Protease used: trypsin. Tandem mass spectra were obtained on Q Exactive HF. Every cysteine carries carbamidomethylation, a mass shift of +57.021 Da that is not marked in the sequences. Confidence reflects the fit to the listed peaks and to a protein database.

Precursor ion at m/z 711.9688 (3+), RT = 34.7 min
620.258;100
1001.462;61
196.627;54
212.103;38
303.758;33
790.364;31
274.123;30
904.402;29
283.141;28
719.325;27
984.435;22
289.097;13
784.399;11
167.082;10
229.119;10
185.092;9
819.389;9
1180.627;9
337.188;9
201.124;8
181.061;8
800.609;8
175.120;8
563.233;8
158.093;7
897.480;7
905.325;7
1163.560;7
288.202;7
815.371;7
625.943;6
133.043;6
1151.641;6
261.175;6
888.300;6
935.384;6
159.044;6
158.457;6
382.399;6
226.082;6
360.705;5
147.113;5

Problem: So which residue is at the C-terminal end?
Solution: That is arginine (R).

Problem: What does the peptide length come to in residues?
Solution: Number of residues: 18.

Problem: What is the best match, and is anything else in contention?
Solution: LCQCNDNIDPNAVGNCNR
Confidence: almost certain

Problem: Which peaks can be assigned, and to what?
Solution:
175.120	y1 +R
563.233	y4 +NCN
620.258	y5 +G
719.325	y6 +V
790.364	y7 +A
904.402	y8 +N
1001.462	y9 +P
274.123	b2 +LC
905.325	b7
158.093	y1-NH3
984.435	y9-NH3
888.300	b7-NH3
201.124	ID-CO internal
212.103	PN internal
229.119	ID internal
283.141	PNA internal
289.097	CQ internal
133.043	immonium C(cam)

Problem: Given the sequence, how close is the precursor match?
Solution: A theoretical m/z of 711.9668 puts the error at +2.8 ppm.

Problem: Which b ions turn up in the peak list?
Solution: b2 and b7.

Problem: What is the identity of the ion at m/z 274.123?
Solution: That peak, m/z 274.123, is b2: the first 2 residues (LC), charge 1+.

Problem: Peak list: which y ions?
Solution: y1, y4, y5, y6, y7, y8 and y9.